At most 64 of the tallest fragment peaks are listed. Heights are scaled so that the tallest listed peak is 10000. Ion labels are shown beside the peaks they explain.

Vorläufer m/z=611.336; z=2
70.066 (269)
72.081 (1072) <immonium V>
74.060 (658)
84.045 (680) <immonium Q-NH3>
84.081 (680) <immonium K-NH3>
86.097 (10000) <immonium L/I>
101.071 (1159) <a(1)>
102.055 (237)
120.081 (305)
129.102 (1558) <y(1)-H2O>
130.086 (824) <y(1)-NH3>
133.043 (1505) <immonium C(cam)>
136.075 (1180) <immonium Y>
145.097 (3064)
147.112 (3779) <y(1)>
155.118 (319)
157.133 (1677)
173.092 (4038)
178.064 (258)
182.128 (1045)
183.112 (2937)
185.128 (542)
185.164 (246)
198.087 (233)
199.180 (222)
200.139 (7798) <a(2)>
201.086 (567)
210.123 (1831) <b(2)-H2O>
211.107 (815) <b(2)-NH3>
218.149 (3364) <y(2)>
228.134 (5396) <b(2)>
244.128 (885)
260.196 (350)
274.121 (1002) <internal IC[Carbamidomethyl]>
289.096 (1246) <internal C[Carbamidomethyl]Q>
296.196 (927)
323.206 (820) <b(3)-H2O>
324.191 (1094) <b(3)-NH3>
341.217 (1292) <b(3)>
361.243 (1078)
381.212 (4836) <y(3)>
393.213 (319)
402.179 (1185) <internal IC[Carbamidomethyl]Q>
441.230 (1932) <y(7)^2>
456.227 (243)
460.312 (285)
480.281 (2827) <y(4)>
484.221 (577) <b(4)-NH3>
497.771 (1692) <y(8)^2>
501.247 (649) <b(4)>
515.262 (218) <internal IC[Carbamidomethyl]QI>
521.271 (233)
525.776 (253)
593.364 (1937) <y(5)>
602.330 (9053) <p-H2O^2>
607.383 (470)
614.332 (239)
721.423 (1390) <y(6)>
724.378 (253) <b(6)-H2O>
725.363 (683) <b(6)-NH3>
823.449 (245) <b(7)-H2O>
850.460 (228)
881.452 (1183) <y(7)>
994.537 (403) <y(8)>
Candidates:
  QVIC[Carbamidomethyl]QIVYAK - 99%
Mods: carbamidomethylation on C4
Protein: Large subunit ribosomal protein L5e (CNAG_02928, J9VMD3)
Residues: 59-68
Taxon: Cryptococcus neoformans
Observed mass: 1220.657 Da
Order not fixed by the main ion series: Q1-V2

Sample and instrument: This one is from Cryptococcus neoformans VNI. Recorded for this sample: strain: clinical isolate 2807 (VNI); material: cytoplasmic protein extract of yeast cells; medium: minimal medium. Digested with trypsin. The instrument in this experiment was Q Exactive HF.